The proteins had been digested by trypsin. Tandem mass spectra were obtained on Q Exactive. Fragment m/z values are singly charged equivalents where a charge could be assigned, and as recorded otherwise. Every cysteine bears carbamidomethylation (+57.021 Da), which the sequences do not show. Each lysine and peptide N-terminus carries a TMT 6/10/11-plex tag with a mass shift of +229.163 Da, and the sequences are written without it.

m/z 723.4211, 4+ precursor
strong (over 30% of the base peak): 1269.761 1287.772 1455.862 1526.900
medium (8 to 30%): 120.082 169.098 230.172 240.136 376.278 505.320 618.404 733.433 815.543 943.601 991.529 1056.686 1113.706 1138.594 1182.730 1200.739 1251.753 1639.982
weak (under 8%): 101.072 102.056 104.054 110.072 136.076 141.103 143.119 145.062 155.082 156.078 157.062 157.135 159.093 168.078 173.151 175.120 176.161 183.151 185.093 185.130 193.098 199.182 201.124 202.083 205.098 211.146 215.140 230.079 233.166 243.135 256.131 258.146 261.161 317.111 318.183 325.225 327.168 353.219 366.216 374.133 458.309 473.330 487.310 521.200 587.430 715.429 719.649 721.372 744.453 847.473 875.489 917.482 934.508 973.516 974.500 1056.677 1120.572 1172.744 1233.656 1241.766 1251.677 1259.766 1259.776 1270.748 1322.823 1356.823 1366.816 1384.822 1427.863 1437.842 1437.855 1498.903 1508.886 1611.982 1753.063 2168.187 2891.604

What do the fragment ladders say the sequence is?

Neutral precursor mass: 2889.655 Da, from m/z 723.4211 at charge 4+.

The y ions, taken from the C-terminus, build up from water plus a proton (19.018):
y1 376.278: +357.260 = K(+229.16)
y2 505.320: +129.042 = E
y3 618.404: +113.084 = L/I
y4 733.433: +115.029 = D
y5 847.473: +114.040 = N
y6 934.508: +87.035 = S
y7 991.529: +57.021 = G
y8 1138.594: +147.065 = F
y9 1251.677: +113.083 = L/I
Final y -> MH+: 1638.99 = a gap (residues unknown)

b series | from N-terminus | start H+ (1.007):
b1 587.430: +586.423 = K(+229.16) with the terminal +229.16
b3 815.543: +228.113 = a gap that could be D + L/I, or E + V, or M + P
b? 943.601: +128.058 = a gap that could be Q, or A + G
b? 1056.686: +113.085 = L/I
b? 1113.706: +57.020 = G
b? 1200.739: +87.033 = S
b? 1287.772: +87.033 = S
b? 1384.822: +97.050 = P
b? 1455.862: +71.040 = A
b? 1526.900: +71.038 = A
b? 1639.982: +113.082 = L/I
b? 1753.063: +113.081 = L/I

Combined: K[228.113 Da][128.058 Da]LGSSPAALLFGSNDLEK. These steps give only the mass of each gap. Any L could be I.

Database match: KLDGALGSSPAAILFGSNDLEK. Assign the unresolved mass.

- LD: calculated 228.111, observed 228.113
- GA: calculated 128.059, observed 128.058
Whole peptide: calculated 2889.642 Da, measured 2889.655.

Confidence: 99%
Identified fragments:
1526.900 → b12
1455.862 → b11
1287.772 → b9
1269.761 → b9-18
376.278 → y1
505.320 → y2
1200.739 → b8
991.529 → y7
120.082 → Imm-F
230.172 → cleaved tag
1113.706 → b7
815.543 → b3
618.404 → y3
1639.982 → b13
1138.594 → y8
1056.686 → b6
943.601 → b5
1182.730 → b8-18
169.098 → int(PA)
240.136 → int(PAA)
733.433 → y4
1498.903 → a12
1259.776 → a9
934.508 → y6
1366.816 → b10-18
1427.863 → a11
847.473 → y5
1172.744 → a8
141.103 → int(PA-28)
974.500 → y7-17
1384.822 → b10
233.166 → int(LF-28)
487.310 → y2-18
261.161 → int(LF)
374.133 → int(GSND)
1753.063 → b14
1508.886 → b12-18
205.098 → int(FG)
1437.842 → b11-18
327.168 → int(SPAA)
157.135 → int(AL-28)
102.056 → Imm-E
317.111 → int(SND)
1251.677 → y9
587.430 → b1
1611.982 → a13
256.131 → int(SPA)
185.130 → int(AL)
973.516 → y7-18
230.079 → int(ND)
1356.823 → a10
185.093 → int(SP)
202.083 → int(SN)
258.146 → int(LGS)
145.062 → int(GS)
353.219 → int(PAAI)
917.482 → y6-17
1270.748 → b9-17
215.140 → int(LE-28)
243.135 → int(LE)
318.183 → int(LFG)